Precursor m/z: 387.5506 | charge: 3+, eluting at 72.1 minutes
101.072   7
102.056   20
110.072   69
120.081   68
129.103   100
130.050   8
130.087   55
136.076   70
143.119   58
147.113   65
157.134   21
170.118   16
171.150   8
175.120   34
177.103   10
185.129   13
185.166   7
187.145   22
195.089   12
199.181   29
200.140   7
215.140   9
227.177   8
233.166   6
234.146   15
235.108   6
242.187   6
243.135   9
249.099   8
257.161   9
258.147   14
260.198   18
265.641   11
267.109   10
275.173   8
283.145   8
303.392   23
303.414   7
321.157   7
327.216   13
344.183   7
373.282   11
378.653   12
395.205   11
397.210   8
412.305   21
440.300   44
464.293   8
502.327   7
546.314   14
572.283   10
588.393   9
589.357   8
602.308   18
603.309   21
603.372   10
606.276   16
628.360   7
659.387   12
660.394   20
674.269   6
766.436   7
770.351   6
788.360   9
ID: (ac)-SHKYTELIK
Match probability: 0.99
Formula: C53H85N13O16 | Monoisotopic mass: 1159.6237 Da | Error: +5.4 ppm | Intensity explained: 44% | Taxon: Drosophila melanogaster | Neutral mass: 1159.630 Da
Assigned peaks: y(1) 147.113, y(2) 260.198, y(3) 373.282, y(3)^2 187.145, y(4) 502.327, y(5) 603.372, y(6) 766.436, b(1) 130.050, b(2) 267.109, b(3) 395.205, b(6) 788.360, y(1)-H2O 129.103, y(1)-NH3 130.087, y(2)-H2O 242.187, b(2)-H2O 249.099, b(5)-H2O^2 321.157, b(6)-H2O 770.351, a(1) 102.056, internal-TEL 344.183, imm H 110.072, imm Y 136.076

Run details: The analysed material came from Drosophila melanogaster. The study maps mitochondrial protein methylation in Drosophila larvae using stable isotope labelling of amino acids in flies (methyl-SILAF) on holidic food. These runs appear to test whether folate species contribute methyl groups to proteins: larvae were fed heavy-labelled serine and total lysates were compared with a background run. enzyme=trypsin. Frag. method: HCD.